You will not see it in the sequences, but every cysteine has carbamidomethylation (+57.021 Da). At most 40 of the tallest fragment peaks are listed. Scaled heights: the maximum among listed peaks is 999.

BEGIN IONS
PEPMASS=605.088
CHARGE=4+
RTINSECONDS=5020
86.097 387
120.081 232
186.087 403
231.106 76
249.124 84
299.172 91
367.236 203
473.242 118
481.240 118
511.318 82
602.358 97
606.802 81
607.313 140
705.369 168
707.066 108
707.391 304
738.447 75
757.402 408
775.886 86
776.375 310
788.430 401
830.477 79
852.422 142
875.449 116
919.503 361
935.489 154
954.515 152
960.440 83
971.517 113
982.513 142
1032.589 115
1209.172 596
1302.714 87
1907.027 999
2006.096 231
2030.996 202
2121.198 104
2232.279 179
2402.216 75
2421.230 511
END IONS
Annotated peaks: 705.369 (y5), 919.503 (y7), 1032.589 (y8), 1302.714 (y11), 1907.027 (y16), 2006.096 (y17), 707.066 (y18+++), 2232.279 (y19), 186.087 (b2), 299.172 (b3), 511.318 (b5), 1209.172 (parent++), 86.097 (immonium L/I)
Sequence: ANILVPQEHLGNVITLCIEKR
Chance of being right: 90%
Monoisotopic mass: 2416.3260 Da
Explained intensity: 45%
Backbone bonds with an ion: 8 of 20
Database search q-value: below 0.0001
Protein match: Elongation factor 4 (lepA, Q3KHM1)
Organism: Pseudomonas fluorescens
Neutral mass: 2416.323 Da
Order taken from the database: A1-N2, P6-L10, G11-V13, T15-L16, C17-R21

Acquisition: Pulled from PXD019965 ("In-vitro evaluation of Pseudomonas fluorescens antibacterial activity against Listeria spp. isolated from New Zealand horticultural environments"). The sample was sourced from Pseudomonas fluorescens. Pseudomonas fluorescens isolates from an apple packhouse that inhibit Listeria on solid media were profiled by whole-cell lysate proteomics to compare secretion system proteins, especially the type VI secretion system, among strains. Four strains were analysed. Sample conditions: material: cells; medium: BHI broth; time: 24 h growth; extract: whole-cell lysate, tryptic digest. The protease used was trypsin. The instrument was TripleTOF 6600.